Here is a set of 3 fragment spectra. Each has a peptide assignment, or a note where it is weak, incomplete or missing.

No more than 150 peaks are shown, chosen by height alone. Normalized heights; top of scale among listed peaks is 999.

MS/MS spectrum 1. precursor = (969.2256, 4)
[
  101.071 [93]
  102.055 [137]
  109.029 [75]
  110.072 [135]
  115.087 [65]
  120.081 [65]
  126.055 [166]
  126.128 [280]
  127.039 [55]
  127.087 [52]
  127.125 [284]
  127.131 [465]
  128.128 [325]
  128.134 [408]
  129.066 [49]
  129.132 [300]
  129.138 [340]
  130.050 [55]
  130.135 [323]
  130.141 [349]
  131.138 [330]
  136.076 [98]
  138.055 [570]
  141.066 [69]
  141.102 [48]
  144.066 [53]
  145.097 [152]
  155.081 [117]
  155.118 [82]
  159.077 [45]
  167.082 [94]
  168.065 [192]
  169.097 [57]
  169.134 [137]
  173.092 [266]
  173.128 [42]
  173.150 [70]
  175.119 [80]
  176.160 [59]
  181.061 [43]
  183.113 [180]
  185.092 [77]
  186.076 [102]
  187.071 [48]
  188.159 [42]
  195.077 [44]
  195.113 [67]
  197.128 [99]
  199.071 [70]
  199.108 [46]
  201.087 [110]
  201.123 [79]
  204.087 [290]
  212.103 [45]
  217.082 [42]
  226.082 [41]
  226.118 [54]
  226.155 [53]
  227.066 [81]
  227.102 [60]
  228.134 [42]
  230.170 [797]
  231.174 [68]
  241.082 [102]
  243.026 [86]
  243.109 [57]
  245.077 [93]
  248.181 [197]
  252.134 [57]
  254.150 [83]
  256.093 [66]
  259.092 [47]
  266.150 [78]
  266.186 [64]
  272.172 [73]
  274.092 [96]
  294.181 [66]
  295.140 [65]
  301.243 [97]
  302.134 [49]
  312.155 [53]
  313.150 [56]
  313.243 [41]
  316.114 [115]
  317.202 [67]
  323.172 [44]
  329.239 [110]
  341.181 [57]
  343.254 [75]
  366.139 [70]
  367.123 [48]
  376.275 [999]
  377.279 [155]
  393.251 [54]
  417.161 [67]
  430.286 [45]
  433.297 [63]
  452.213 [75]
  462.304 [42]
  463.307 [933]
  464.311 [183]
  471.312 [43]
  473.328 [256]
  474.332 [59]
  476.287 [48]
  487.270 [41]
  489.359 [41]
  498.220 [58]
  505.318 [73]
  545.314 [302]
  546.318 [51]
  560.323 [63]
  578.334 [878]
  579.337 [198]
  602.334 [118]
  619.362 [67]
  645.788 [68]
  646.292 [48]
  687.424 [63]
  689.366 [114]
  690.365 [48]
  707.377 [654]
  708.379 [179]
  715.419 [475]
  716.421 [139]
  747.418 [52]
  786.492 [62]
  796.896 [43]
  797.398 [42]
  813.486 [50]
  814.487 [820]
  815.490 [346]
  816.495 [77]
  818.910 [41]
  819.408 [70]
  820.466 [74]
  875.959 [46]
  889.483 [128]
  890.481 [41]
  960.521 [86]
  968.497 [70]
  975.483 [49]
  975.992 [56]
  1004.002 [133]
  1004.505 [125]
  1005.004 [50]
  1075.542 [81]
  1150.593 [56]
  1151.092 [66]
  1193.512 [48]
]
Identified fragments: -
Best candidate: unknown

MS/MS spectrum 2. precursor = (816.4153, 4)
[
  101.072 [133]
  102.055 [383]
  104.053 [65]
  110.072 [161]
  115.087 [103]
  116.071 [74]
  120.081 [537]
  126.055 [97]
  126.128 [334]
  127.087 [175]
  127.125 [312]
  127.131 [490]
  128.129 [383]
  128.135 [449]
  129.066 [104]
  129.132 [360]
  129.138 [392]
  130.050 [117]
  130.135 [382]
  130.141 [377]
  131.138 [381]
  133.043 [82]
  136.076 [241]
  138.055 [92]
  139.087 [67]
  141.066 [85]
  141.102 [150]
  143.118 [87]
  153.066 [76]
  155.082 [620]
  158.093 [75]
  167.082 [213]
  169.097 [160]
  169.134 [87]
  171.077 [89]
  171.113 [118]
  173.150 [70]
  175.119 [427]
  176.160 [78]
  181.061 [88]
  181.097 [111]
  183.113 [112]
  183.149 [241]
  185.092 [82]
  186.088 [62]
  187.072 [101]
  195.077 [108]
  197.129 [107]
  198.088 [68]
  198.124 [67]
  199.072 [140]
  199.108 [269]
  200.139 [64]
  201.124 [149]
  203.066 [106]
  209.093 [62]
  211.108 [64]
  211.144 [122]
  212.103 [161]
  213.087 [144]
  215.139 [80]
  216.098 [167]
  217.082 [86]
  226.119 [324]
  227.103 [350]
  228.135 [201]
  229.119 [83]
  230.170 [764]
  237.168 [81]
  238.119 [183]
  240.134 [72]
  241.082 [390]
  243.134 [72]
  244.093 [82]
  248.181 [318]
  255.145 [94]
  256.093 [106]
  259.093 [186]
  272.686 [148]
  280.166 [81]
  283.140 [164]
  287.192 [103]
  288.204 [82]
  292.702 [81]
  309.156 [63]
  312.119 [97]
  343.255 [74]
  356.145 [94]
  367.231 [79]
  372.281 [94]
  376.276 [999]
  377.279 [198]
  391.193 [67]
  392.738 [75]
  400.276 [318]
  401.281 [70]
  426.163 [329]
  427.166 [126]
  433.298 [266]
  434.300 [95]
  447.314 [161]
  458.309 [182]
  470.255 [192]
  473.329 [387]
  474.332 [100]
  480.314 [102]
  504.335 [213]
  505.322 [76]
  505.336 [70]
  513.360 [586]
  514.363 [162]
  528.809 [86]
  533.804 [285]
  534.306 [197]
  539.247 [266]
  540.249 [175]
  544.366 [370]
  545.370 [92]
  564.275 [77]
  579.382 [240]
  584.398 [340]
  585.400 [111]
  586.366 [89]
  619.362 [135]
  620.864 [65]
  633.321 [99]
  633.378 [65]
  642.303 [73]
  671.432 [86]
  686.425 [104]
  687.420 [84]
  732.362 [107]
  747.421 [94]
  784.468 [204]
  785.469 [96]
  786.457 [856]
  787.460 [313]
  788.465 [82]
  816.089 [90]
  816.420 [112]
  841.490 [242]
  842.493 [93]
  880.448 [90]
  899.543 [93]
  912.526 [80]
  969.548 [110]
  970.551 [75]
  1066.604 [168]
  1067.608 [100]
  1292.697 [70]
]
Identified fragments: -
Best candidate: not identified

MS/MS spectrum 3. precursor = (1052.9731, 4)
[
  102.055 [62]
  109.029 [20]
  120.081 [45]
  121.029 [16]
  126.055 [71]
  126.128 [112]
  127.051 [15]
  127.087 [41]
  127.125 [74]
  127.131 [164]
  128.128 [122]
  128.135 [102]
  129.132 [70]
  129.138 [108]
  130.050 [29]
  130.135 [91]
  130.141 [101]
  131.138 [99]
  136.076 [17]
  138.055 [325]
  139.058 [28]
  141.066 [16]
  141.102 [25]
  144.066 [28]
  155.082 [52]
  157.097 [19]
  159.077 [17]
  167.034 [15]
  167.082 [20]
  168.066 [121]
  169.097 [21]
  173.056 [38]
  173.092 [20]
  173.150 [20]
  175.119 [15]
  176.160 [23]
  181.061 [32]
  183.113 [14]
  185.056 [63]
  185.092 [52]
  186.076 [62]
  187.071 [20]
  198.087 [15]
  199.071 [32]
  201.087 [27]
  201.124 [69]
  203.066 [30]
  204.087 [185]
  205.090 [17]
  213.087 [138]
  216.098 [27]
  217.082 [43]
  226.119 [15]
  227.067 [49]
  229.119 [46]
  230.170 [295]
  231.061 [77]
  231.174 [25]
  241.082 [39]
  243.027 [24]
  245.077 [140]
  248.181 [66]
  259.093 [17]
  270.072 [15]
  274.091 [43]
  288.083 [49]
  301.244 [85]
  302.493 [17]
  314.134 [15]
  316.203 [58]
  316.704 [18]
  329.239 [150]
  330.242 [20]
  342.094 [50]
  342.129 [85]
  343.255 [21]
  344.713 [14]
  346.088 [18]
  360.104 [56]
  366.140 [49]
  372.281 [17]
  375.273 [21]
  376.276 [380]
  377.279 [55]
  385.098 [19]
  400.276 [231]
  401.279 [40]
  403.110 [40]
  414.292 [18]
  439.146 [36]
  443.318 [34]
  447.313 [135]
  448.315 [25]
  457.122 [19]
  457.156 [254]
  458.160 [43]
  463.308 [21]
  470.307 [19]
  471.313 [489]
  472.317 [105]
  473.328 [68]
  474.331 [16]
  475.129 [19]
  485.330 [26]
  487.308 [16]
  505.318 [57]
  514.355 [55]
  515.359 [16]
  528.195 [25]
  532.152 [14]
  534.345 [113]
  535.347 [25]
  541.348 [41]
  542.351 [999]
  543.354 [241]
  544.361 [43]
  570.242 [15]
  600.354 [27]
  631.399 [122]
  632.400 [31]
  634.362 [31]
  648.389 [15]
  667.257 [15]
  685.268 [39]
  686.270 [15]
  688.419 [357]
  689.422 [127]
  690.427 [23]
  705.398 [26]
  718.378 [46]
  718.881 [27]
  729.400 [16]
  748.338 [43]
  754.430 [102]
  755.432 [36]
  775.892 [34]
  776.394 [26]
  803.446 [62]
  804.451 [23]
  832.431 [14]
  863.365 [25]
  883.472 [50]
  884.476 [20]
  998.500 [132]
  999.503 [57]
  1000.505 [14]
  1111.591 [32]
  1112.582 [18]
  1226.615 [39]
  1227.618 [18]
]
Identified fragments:
| m/z | ion |
|---|---|
| 376.276 | y1 |
| 447.313 | y2 |
| 534.345 | y3 |
| 631.399 | y4 |
| 316.203 | y4 2+ |
| 688.419 | y5 |
| 344.713 | y5 2+ |
| 803.446 | y6 |
| 718.378 | y11 2+ |
| 775.892 | y12 2+ |
| 832.431 | y13 2+ |
| 329.239 | b1 |
| 400.276 | b2 |
| 471.313 | b3 |
| 542.351 | b4 |
| 754.430 | b6 |
| 883.472 | b7 |
| 998.500 | b8 |
| 1111.591 | b9 |
| 1226.615 | b10 |
| 301.244 | a1 |
| 372.281 | a2 |
| 443.318 | a3 |
| 514.355 | a4 |
| 127.087 | internal GP-CO |
| 141.066 | internal SA-H2O |
| 141.102 | internal AP-CO |
| 155.082 | internal GP |
| 157.097 | internal PS-CO |
| 159.077 | internal SA |
| 167.082 | internal PS-H2O |
| 169.097 | internal AP |
| 173.056 | internal DG |
| 173.092 | internal AE-CO |
| 185.092 | internal PS |
| 187.071 | internal DA |
| 198.087 | internal TN-H2O |
| 201.087 | internal AE |
| 201.124 | internal DL-CO |
| 203.066 | internal DD-CO |
| 213.087 | internal PD |
| 216.098 | internal TN |
| 217.082 | internal DE-CO |
| 227.067 | internal DE-H2O |
| 229.119 | internal DL |
| 231.061 | internal DD |
| 245.077 | internal DE |
| 288.083 | internal DGD |
| 342.094 | internal DED-H2O |
| 342.129 | internal PDE |
| 360.104 | internal DED |
| 403.110 | internal DGDD |
| 457.156 | internal PDED |
| 475.129 | internal DDED |
| 570.242 | internal PDEDL |
| 685.268 | internal PDEDLD |
| 102.055 | imm. E |
| 120.081 | imm. F |
| 230.170 | tag ion |
| 126.128 | tag reporter |
| 127.125 | tag reporter |
| 127.131 | tag reporter |
| 128.128 | tag reporter |
| 128.135 | tag reporter |
| 129.132 | tag reporter |
| 129.138 | tag reporter |
| 130.135 | tag reporter |
| 130.141 | tag reporter |
| 131.138 | tag reporter |
| 231.174 | tag ion isotope |
| 316.704 | y4 2+ isotope |
| 330.242 | b1 isotope |
| 377.279 | y1 isotope |
| 401.279 | b2 isotope |
| 448.315 | y2 isotope |
| 458.160 | internal PDED isotope |
| 472.317 | b3 isotope |
| 473.328 | b3 2nd isotope |
| 474.331 | b3 3rd isotope |
| 515.359 | a4 isotope |
| 535.347 | y3 isotope |
| 543.354 | b4 isotope |
| 544.361 | b4 2nd isotope |
| 632.400 | y4 isotope |
| 686.270 | internal PDEDLD isotope |
| 689.422 | y5 isotope |
| 690.427 | y5 2nd isotope |
| 718.881 | y11 2+ isotope |
| 755.432 | b6 isotope |
| 776.394 | y12 2+ isotope |
| 804.451 | y6 isotope |
| 884.476 | b7 isotope |
| 999.503 | b8 isotope |
| 1000.505 | b8 2nd isotope |
| 1112.582 | b9 isotope |
| 1227.618 | b10 isotope |
Best candidate: (+229.16)-VAAAPDEDLDGDDEDDAEDENNIDNRTNFDGPSAK(+229.16) as its M+1 isotope
Confidence: 95%
Molecular formula: C166[13C]8H265N45[15N]2O74
Explained intensity: 80%
Bond coverage: 18 of 34
Protein match: EKC/KEOPS complex subunit GON7 (GON7, Q9BXV9)
Taxon: Homo sapiens
Stretches of unproven order: P5-D6, G11-N22, N25-F29

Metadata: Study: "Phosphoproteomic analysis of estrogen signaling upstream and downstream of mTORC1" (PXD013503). The sample was obtained from Homo sapiens. The study examines how estrogen signaling in breast cancer cells acts upstream and downstream of mTORC1 by comparing phosphoproteomes of cells treated with estrogen alone or with estrogen plus the mTOR inhibitor rapamycin. The samples were TMT-labelled and pooled, and each run holds all conditions mixed. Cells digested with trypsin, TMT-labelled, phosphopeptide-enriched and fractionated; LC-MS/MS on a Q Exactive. Data were collected on Q Exactive.